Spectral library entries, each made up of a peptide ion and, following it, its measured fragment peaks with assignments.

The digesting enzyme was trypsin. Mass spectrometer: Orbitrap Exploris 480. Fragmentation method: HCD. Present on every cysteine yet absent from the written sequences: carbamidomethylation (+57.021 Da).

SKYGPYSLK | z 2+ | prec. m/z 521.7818
-----
101.0709 ... 3%
102.0550 ... 2%
104.0527 ... 5%
110.0713 ... 2%
129.1022 ... 100% y1-H2O
130.0863 ... 6% y1-NH3
136.0757 ... 10% imm. Y
147.1127 ... 14% y1
157.1334 ... 15%
171.1122 ... 3%
175.1187 ... 4%
180.1013 ... 2%
185.1287 ... 8%
185.1641 ... 6%
198.1234 ... 4% b2-H2O
199.1077 ... 3% b2-NH3
199.1803 ... 12%
213.1600 ... 2%
216.1340 ... 17% b2
227.1750 ... 3%
230.0811 ... 5%
230.1488 ... 2%
233.1299 ... 3%
242.1850 ... 2% y2-H2O
248.1617 ... 2%
260.1965 ... 3% y2
261.1261 ... 2%
320.1602 ... 2%
347.2289 ... 4% y3
361.1932 ... 7%
379.1985 ... 7% b3
397.6667 ... 5%
409.2014 ... 2%
429.6662 ... 5%
436.2245 ... 3%
464.7372 ... 3%
465.2930 ... 8%
465.7425 ... 3%
478.2660 ... 5% y8²⁺
489.7282 ... 2%
490.2609 ... 3%
512.7635 ... 2%
513.2402 ... 2%
607.3448 ... 6% y5
631.3295 ... 4%
647.2888 ... 5%
656.3599 ... 5%
663.2894 ... 4%
664.3683 ... 21% y6
711.2899 ... 8%
712.2842 ... 2%
727.2847 ... 6%
730.3306 ... 3%
733.4094 ... 6%
756.3600 ... 3%
794.3243 ... 9%
801.4825 ... 12%
811.4089 ... 3%
812.4040 ... 7%
817.3942 ... 27%
827.4296 ... 53% y7
858.3248 ... 8%
929.5773 ... 2%
930.4799 ... 5%
-----
P(correct): 99%

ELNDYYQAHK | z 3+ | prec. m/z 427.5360
-----
102.0550 ... 29% a1
110.0712 ... 34% imm. H
112.0868 ... 13%
120.0807 ... 77%
129.0660 ... 14%
129.1022 ... 100% y1-H2O
130.0862 ... 40% y1-NH3
131.0811 ... 39%
136.0756 ... 91% imm. Y
147.1127 ... 54% y1
155.1176 ... 13%
157.1332 ... 16%
159.0763 ... 22%
173.1283 ... 17%
175.1188 ... 79%
183.1126 ... 19%
185.1646 ... 18%
197.1282 ... 71%
200.1390 ... 79%
215.1386 ... 16% a2
228.1346 ... 21%
236.1501 ... 15%
253.1655 ... 27%
270.1928 ... 15%
287.2178 ... 16%
297.1665 ... 16%
334.6992 ... 22%
335.2004 ... 33%
355.2069 ... 12% y3
366.2613 ... 29%
370.2142 ... 13%
370.7189 ... 23%
384.2715 ... 88%
410.2560 ... 34%
421.2274 ... 18%
424.2548 ... 25%
425.7199 ... 15%
483.2647 ... 13% y4
511.2210 ... 16% y8-NH3²⁺
530.7621 ... 25%
531.2527 ... 22%
533.2859 ... 20%
543.8026 ... 12%
544.3004 ... 12%
555.2994 ... 15%
566.2814 ... 16%
566.7826 ... 24%
571.2820 ... 30%
575.8025 ... 15%
576.3072 ... 17%
614.3233 ... 13%
626.3319 ... 83%
642.3199 ... 45%
646.3306 ... 25% y5
691.3619 ... 17%
692.3610 ... 28%
713.3967 ... 13%
741.3898 ... 30%
749.4009 ... 18%
762.3992 ... 12%
763.3991 ... 15%
809.3944 ... 13% y6
849.4321 ... 16%
850.4346 ... 32%
-----
P(correct): 99%

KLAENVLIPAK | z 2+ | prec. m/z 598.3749
-----
102.0549 ... 38% imm. E
104.0527 ... 22%
110.0712 ... 11%
115.0866 ... 36%
120.0807 ... 28%
129.1022 ... 100% y1-H2O
130.0863 ... 15% y1-NH3
136.0757 ... 17%
141.0658 ... 9%
143.0814 ... 49%
147.1127 ... 37% y1
169.0970 ... 15%
171.1492 ... 9%
175.1190 ... 16%
180.1018 ... 17%
187.1075 ... 9%
191.1177 ... 11%
201.0867 ... 22%
205.0639 ... 33%
214.1184 ... 26%
218.1501 ... 11% y2
232.1403 ... 17%
242.1863 ... 11% b2
249.1238 ... 10%
256.0923 ... 11%
261.1261 ... 9%
304.0959 ... 24%
315.2025 ... 89% y3
320.0908 ... 45%
360.1985 ... 11%
375.1706 ... 11%
391.1631 ... 13%
419.1592 ... 17%
473.2831 ... 29%
527.2827 ... 11%
565.7635 ... 14%
581.3505 ... 12%
588.3107 ... 11%
610.7927 ... 25%
633.2977 ... 10%
645.3315 ... 89%
721.3080 ... 9%
728.3691 ... 15%
737.3948 ... 15%
762.3419 ... 10%
768.4626 ... 20% b7
776.3715 ... 73%
792.3672 ... 23%
808.4302 ... 13%
833.3994 ... 12%
834.3982 ... 23%
875.4393 ... 29%
881.5457 ... 45% b8
936.4897 ... 28%
954.5648 ... 25% y9
960.4637 ... 9%
963.4506 ... 10%
976.4786 ... 14%
981.4608 ... 12%
990.4651 ... 12%
999.5274 ... 11%
1047.4900 ... 11%
1052.5000 ... 11%
1067.6526 ... 14% y10
-----
P(correct): 99%